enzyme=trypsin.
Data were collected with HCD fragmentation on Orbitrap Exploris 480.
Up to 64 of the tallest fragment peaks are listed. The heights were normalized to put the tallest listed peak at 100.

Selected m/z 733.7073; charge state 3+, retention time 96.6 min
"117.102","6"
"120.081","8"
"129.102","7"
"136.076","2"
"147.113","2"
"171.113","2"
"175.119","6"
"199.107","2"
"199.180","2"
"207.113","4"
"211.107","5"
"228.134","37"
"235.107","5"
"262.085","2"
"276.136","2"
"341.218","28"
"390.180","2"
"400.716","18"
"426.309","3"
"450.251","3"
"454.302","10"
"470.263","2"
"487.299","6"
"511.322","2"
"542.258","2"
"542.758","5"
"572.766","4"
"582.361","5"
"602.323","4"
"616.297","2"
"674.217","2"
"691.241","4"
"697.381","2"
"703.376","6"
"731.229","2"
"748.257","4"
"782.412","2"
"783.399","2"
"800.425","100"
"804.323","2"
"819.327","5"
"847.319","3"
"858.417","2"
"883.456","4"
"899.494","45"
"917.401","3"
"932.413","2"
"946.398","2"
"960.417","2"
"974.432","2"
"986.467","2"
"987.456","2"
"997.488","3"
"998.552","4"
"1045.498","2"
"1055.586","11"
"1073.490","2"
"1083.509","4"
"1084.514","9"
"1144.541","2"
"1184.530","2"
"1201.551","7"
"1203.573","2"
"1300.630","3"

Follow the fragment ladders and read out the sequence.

A precursor at m/z 733.7073 with charge 3+ means a neutral mass of 2198.100 Da.

y series, C-terminal residue first, counted from water plus a proton (19.018):
y1 175.119: +156.101 = R
y(n) 487.299: +312.180 = a stretch of undetermined residues
y(n) 602.323: +115.024 = D
y(n) 703.376: +101.053 = T
y(n) 800.425: +97.049 = P
y(n) 899.494: +99.069 = V
y(n) 998.552: +99.058 = V
y(n) 1055.586: +57.034 = G
Whole peptide (MH+) minus the last y ion: 1143.52 = a stretch of undetermined residues

The b-ion series, read from the N-terminus, with a start of 1.007 (one proton):
b2 228.134: +227.127 = possibly A + R, or L/I + N, or Q + V
b3 341.218: +113.084 = L/I
b4 454.302: +113.084 = L/I
b5 511.322: +57.020 = G
b6 582.361: +71.039 = A
b7 697.381: +115.020 = D
b(n) 883.456: +186.075 = possibly W, or A + D, or E + G
b(n) 997.488: +114.032 = N
b(n) 1144.541: +147.053 = M(+15.99)
b(n) 1201.551: +57.010 = G
b(n) 1300.630: +99.079 = V

What the steps support is {227.127}LLGAD{186.075}NM(ox)GVVPTD{312.180}R; they leave the rest open. L stands for leucine or isoleucine, which have the same mass.

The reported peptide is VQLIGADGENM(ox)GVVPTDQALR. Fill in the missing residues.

- VQ: calculated 227.127, observed 227.127
- GE: calculated 186.064, observed 186.075
- QAL: calculated 312.180, observed 312.180
Total: 2198.100 Da calculated, 2198.100 Da from the precursor.

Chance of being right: 99%
Fragment assignments: 175.119 [y1], 487.299 [y4], 602.323 [y5], 703.376 [y6], 800.425 [y7], 400.716 [y7++], 899.494 [y8], 450.251 [y8++], 998.552 [y9], 1055.586 [y10], 228.134 [b2], 341.218 [b3], 454.302 [b4], 511.322 [b5], 582.361 [b6], 697.381 [b7], 883.456 [b9], 997.488 [b10], 1144.541 [b11], 1201.551 [b12], 1300.630 [b13], 782.412 [y7-H2O], 783.399 [y7-NH3], 211.107 [b2-NH3], 1184.530 [b12-NH3], 426.309 [a4], 171.113 [IG internal], 199.107 [PT internal], 262.085 [NM(ox) internal]